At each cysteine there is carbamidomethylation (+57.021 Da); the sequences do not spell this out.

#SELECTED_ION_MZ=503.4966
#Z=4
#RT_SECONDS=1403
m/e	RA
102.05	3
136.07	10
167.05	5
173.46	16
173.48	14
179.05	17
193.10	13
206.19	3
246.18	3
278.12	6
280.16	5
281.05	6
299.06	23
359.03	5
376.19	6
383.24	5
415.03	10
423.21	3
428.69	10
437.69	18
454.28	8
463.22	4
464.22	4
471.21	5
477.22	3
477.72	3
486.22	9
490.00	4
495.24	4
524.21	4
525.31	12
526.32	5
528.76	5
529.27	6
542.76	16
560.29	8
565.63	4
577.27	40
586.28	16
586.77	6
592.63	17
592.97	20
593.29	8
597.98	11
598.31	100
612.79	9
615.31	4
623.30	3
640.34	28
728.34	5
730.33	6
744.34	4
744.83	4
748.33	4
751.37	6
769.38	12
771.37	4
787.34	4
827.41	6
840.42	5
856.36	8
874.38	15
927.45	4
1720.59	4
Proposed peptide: [Gln->pyro-Glu]-QGTHSVHGSPLSAEDAAHVK [near certain]
Elemental formula: C85H131N27O30
Calculated monoisotopic mass: 2009.9555 Da
Precursor mass error: +0.9 ppm
Matched intensity: 41%
Bonds covered: 12 of 19
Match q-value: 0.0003
Protein: Transketolase (tkt1, B6K5F9)
Residues: 261-280
Organism: Schizosaccharomyces japonicus
Measured neutral mass: 2009.957 Da
Residues the ladder does not order: Q1-H7, V19-K20
Ions assigned:
b12-H2O(2+): 577.27
y6: 640.34
b9(2+): 437.69
b12(2+): 586.28
b11(2+): 542.76
b9: 874.38
y5: 525.31
y7: 769.38
b9-H2O(2+): 428.69
b10(2+): 486.22
b13-H2O(2+): 612.79
b9-H2O: 856.36
y4: 454.28
y11-H2O(2+): 560.29
b7: 730.33
y7-H2O: 751.37
y7-H2O(2+): 376.19
y3: 383.24
y8: 840.42
y9: 927.45
y9(2+): 464.22
b8: 787.34
y2: 246.18
b10-H2O(2+) iso1: 477.72
b10-H2O(2+): 477.22
immonium E: 102.05

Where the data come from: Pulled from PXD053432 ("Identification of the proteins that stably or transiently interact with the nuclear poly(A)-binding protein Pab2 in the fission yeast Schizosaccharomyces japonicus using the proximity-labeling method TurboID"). The analysed material came from Schizosaccharomyces japonicus. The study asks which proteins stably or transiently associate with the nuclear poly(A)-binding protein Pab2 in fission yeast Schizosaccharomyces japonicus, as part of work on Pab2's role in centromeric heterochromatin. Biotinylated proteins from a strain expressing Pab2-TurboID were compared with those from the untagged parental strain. Sample details: material: vegetative cells; genotype: Pab2-TurboID fusion; treatment: bait: Pab2-TurboID proximity labeling; extract: streptavidin enrichment of biotinylated proteins. The protease used was trypsin. The measurements used Orbitrap Fusion as the mass spectrometer and HCD for fragmentation.